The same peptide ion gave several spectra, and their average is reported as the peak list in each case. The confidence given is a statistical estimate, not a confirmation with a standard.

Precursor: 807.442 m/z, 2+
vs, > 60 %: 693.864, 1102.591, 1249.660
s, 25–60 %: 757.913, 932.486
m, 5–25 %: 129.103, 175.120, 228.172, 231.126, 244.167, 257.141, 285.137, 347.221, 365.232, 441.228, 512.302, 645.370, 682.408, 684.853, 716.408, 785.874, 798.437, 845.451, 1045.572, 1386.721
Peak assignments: y1 (175.120), y6 (645.370), y7 (716.408), y8 (845.451), y9 (932.486), y10 (1045.572), y11 (1102.591), y12 (1249.660), y13 (1386.721), y13^2 (693.864), y14^2 (757.913), b2 (228.172), b3 (365.232), b4 (512.302), b6 (682.408), y13-H2O^2 (684.853), b3-H2O (347.221), b8-NH3^2 (441.228), precursor-H2O^2 (798.437), HF-CO internal (257.141), HF internal (285.137)
Candidate peptides:
1) VKHFGLSEAGAQTIR (0.99)

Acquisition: The material is from Escherichia coli. How were the ions fragmented? By HCD.